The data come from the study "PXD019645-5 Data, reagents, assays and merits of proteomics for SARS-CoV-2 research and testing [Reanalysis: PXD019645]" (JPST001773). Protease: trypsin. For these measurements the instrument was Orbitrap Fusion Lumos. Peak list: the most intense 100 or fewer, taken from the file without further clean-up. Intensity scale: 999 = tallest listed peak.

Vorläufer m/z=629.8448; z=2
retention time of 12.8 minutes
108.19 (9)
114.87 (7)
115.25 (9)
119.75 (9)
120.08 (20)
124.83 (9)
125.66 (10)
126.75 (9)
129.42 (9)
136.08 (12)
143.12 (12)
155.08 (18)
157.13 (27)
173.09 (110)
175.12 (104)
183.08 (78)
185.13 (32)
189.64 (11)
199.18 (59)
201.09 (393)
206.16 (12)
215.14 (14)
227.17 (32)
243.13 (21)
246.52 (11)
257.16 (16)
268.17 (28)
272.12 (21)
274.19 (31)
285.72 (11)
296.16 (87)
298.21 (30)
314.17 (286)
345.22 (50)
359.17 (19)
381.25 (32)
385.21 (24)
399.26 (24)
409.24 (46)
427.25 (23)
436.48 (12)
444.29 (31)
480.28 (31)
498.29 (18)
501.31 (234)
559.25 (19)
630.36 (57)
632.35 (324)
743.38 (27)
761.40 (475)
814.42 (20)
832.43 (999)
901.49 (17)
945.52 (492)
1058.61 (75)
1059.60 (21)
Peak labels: y1 = 175.12 | y2 = 274.19 | y3 = 345.22 | y4 = 444.29 | y5 = 501.31 | y6 = 632.35 | y7 = 761.40 | y8 = 832.43 | y9 = 945.52 | y10 = 1058.61 | b2 = 201.09 | b3 = 314.17 | b4 = 427.25 | b5 = 498.29 | y2-NH3 = 257.16 | y7-H2O = 743.38 | y8-H2O = 814.42 | b2-H2O = 183.08 | b3-H2O = 296.16 | b4-H2O = 409.24 | b5-H2O = 480.28 | a2 = 173.09 | a4 = 399.26 | int(AL-CO) = 157.13 | int(AL) = 185.13 | int(LL-CO) = 199.18 | int(LL) = 227.17 | int(ALL) = 298.21 | int(MGVA) = 359.17
Peptide candidates: {"EALLAEMGVAVR": "firm"}
PTMs: none; Molecular formula: C54H95N15O17S; Matched intensity: 90%; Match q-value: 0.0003; Precursor neutral mass: 1257.675 Da